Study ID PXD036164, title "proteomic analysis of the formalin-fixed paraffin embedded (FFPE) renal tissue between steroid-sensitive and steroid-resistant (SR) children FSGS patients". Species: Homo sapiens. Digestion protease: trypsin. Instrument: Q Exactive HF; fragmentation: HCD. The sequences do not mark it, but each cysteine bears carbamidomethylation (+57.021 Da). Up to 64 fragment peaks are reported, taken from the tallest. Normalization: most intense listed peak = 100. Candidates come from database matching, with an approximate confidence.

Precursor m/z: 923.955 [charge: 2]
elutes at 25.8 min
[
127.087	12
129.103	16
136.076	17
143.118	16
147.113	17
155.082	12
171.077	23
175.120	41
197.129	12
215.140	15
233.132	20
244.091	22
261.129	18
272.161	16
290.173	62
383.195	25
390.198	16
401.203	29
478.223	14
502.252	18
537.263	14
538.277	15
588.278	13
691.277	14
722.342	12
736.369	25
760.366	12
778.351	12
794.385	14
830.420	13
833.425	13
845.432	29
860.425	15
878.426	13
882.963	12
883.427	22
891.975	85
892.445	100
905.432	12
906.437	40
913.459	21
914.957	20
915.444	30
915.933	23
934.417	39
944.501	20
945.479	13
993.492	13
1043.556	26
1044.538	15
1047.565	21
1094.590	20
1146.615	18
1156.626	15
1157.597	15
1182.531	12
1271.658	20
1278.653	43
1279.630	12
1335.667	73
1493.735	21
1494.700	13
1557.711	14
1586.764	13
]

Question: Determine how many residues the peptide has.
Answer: 16 amino acid residues.

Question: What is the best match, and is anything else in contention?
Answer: M[Oxidation]LDAEDIVNTARPDE[Methyl]K
P(correct): 90%
Alternatives: none

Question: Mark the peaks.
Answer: y1+ 147.11 | y2+ 290.17 | y4+ 502.25 | y7+ 830.42 | y9+ 1043.56 | y10+ 1156.63 | y11+ 1271.66 | y13++ 736.37 | y14+ 1586.76 | b2+ 261.13 | b14+ 1557.71 | y1-H2O+ 129.10 | y2-H2O+ 272.16 | b2-CH4SO+ 197.13 | b4-CH4SO+ 383.20 | a2+ 233.13 | precursor-H2O++ 914.96 | precursor-NH3++ 915.44